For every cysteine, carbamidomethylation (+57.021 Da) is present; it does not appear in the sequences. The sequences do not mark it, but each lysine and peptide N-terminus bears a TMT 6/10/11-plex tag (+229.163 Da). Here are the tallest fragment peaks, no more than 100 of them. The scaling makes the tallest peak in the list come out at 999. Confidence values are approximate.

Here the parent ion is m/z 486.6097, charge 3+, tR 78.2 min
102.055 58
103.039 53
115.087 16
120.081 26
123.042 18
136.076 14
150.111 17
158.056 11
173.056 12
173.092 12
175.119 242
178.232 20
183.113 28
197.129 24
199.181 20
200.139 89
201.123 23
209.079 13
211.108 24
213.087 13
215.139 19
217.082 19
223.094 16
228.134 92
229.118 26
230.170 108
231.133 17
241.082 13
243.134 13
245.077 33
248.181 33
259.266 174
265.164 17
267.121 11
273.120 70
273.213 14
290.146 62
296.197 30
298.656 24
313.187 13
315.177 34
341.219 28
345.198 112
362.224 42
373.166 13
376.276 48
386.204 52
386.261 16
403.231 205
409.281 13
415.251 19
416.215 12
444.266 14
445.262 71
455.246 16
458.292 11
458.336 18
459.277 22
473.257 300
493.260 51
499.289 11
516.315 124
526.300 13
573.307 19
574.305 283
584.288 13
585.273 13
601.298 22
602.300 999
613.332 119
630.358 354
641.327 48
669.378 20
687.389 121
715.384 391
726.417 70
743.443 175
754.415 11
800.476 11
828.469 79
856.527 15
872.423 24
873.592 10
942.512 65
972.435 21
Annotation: {"y1": 175.119, "y2": 290.146, "y3": 403.231, "y4": 516.315, "y5": 630.358, "y6": 743.443, "y7": 856.527, "b1": 345.198, "b2": 473.257, "b3": 602.300, "b4": 715.384, "b5": 828.469, "b6": 942.512, "y2-NH3": 273.120, "y3-NH3": 386.204, "y4-NH3": 499.289, "y5-NH3": 613.332, "y6-NH3": 726.417, "b2-H2O": 455.246, "b3-H2O": 584.288, "b3-NH3": 585.273, "a2": 445.262, "a3": 574.305, "a4": 687.389, "a5": 800.476, "internal-LN-CO": 200.139, "internal-LD-CO": 201.123, "internal-EL-CO": 215.139, "internal-LN": 228.134, "internal-LD": 229.118, "internal-EL": 243.134, "internal-LLN": 341.219, "imm(E)": 102.055, "cleaved tag": 230.170}
Peptide call: DQELLNILDR (very strong)
Modified residues: only the fixed ones
Formula: C60[13C]4H109N16[15N]O21
Calculated monoisotopic mass: 1456.8088 Da
Mass error: -1.1 ppm
Backbone bonds with an ion: 9 of 9
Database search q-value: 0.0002
Protein match: Spore coat protein F-like protein YhcQ (yhcQ, P54601)
Location: 55-64
Protein's organism: Bacillus subtilis
Observed mass: 1456.807 Da

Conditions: organism=Bacillus subtilis PY79. Experimental condition: strain: PY79; material: mature spores; extract: high pH reversed-phase peptide fraction; fraction: 1. Digested with trypsin. These spectra were measured on Orbitrap Fusion.